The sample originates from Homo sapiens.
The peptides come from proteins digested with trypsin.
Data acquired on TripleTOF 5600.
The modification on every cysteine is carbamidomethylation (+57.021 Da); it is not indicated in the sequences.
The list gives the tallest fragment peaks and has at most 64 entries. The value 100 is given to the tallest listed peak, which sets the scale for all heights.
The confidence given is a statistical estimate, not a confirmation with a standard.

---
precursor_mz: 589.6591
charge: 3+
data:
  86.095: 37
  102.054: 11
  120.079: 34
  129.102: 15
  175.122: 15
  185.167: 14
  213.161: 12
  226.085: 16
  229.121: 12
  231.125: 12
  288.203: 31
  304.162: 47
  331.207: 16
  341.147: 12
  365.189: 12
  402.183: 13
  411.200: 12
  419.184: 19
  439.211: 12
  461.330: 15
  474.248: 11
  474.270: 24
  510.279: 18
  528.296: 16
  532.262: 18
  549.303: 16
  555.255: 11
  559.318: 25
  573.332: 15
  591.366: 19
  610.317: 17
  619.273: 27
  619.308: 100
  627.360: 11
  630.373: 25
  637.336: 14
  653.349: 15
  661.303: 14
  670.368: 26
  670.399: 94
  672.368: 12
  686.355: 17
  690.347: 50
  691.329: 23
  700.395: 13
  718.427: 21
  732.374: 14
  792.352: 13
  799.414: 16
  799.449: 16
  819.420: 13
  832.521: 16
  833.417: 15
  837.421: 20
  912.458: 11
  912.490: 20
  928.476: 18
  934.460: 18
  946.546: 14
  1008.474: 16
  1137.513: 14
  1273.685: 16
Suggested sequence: VSVNGAVVLEEPVGELR
Est. probability: 0.90
Modifications: none
Formula: C77H131N21O26
Calculated monoisotopic mass: 1765.9574 Da
Error: -1.1 ppm
Share of listed intensity explained: 23%
Bond coverage: 6 of 16
Residues whose order the peaks leave open: V1-L9, G14-E15
Matched peaks:
m/z 86.095: Imm-L/I
m/z 102.054: Imm-E
m/z 175.122: y1
m/z 229.121: y4-NH3(2+)
m/z 288.203: y2
m/z 474.270: y4
m/z 573.332: y5
m/z 610.317: b7-NH3
m/z 653.349: y6-NH3
m/z 670.399: y6
m/z 928.476: y8